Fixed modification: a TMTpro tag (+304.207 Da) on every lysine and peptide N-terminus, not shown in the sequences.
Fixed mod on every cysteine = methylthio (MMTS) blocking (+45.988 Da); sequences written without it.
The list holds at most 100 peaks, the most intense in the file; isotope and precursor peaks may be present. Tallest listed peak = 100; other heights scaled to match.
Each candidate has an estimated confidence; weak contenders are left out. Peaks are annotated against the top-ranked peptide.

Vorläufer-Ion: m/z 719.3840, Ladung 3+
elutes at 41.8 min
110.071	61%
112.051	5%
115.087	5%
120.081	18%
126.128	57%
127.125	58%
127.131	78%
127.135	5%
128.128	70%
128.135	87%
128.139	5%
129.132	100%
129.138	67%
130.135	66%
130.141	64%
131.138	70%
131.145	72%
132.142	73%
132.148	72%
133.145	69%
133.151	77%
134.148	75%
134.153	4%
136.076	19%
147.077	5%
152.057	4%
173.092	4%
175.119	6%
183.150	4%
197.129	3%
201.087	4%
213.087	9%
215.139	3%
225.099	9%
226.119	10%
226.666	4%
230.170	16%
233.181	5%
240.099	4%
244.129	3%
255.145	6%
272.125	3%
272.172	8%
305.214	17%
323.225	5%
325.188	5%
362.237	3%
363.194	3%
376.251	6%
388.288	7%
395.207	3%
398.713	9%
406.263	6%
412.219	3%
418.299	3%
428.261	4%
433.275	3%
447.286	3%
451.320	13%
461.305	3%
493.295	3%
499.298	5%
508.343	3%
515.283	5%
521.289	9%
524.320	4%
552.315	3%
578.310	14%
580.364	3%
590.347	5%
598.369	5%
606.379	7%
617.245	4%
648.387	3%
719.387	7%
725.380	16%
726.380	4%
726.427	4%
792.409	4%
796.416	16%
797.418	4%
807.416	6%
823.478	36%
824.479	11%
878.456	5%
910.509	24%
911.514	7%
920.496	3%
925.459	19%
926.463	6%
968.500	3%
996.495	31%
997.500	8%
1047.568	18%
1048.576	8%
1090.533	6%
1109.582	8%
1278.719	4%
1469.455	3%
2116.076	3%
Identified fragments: y1 = 175.119 | y2 = 272.172 | y4 = 428.261 | y5 = 499.298 | y6 = 598.369 | y7 = 726.427 | y8 = 823.478 | y9 = 910.509 | y10 = 1047.568 | b1 = 406.263 | b2 = 521.289 | b3 = 578.310 | b4 = 725.380 | b5 = 796.416 | b6 = 925.459 | b7 = 996.495 | b8 = 1109.582 | y2-NH3 = 255.145 | y10-H2O++ = 515.283 | a2 = 493.295 | a7 = 968.500 | parent+++ = 719.387 | internal AE-CO = 173.092 | internal VP = 197.129 | internal AE = 201.087 | internal HS = 225.099 | internal PQ = 226.119 | internal AEA = 272.125 | internal PQV = 325.188 | internal SPQV = 412.219 | internal PQVAGV = 552.315 | imm H = 110.071 | imm F = 120.081 | intact tag = 305.214 | tag reporter = 126.128 | tag reporter = 127.125 | tag reporter = 127.131 | tag reporter = 127.135 | tag reporter = 128.128 | tag reporter = 128.135 | tag reporter = 128.139 | tag reporter = 129.132 | tag reporter = 129.138 | tag reporter = 130.135 | tag reporter = 130.141 | tag reporter = 131.138 | tag reporter = 131.145 | tag reporter = 132.142 | tag reporter = 132.148 | tag reporter = 133.145 | tag reporter = 133.151 | tag reporter = 134.148 | tag reporter = 134.153 | b4 isotope = 726.380 | b5 isotope = 797.418 | y8 isotope = 824.479 | y9 isotope = 911.514 | b6 isotope = 926.463 | b7 isotope = 997.500 | y10 isotope = 1048.576
Top candidate: TDGFAEAIHSPQVAGVPR
Estimated confidence: 99%
Other contenders: none close
Theoretical neutral mass: 2155.1347 Da | Error: -2.1 ppm | Explained intensity: 88% | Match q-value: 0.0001 | Precursor neutral mass: 2155.130 Da | Stretches of unproven order: G15-V16

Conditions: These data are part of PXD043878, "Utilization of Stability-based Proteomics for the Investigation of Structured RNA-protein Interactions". The sample originates from Homo sapiens. The sample: strain: LNCaP; material: nuclear lysate. The proteins underwent trypsin digestion. Instrument: Orbitrap Exploris 480, HCD.